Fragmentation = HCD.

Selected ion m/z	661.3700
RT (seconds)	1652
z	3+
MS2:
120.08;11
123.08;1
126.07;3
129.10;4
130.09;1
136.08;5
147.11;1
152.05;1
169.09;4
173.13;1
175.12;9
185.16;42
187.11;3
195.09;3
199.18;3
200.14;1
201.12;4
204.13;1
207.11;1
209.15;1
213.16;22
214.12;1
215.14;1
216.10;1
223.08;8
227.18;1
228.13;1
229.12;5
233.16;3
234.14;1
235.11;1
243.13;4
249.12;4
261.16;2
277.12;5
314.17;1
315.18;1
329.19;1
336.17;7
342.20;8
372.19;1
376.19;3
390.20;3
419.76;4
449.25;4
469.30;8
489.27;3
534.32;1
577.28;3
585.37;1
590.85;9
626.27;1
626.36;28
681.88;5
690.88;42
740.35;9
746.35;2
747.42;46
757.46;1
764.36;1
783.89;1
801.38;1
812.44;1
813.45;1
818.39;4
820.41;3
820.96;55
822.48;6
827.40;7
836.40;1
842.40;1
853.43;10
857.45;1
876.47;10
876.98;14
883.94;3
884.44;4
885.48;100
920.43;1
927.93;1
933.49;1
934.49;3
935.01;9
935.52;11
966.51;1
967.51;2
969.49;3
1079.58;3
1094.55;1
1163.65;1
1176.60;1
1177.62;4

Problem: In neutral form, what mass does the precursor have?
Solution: Result 1981.088 Da; calc: (m/z − 1.00728) × 3.

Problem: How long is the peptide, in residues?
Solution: Length: 17 residues.

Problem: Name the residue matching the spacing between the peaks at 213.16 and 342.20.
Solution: The match is glutamate (E): gap 129.04, residue mass 129.04.

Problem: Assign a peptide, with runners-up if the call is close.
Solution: {"LVEFLEANEVPRPVTLR": "99%"}

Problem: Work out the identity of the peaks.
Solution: immonium F at 120.08, internal-VT-28 at 173.13, y1 at 175.12, a2 at 185.16, internal-VT at 201.12, b2 at 213.16, internal-TL at 215.14, internal-VE at 229.12, internal-LE at 243.13, internal-EF-28 at 249.12, internal-EF at 277.12, internal-LEA at 314.17, b3 at 342.20, internal-EFL-18 at 372.19, internal-VEF at 376.19, internal-EFL at 390.20, y7^2 at 419.76, y8^2 at 469.30, b4 at 489.27, y5 at 585.37, y10^2 at 590.85, y11^2 at 626.36, y12-18^2 at 681.88, y12^2 at 690.88, y13^2 at 747.42, y14-17^2 at 812.44, y14^2 at 820.96, y15-18^2 at 876.47, y15-18^2 iso1 at 876.98, y15^2 at 885.48, y16^2 at 935.01, y10-17 at 1163.65

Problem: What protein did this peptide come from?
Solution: 28S rRNA (cytosine(4447)-C(5))-methyltransferase (NOP2, P46087), residues 297 to 313.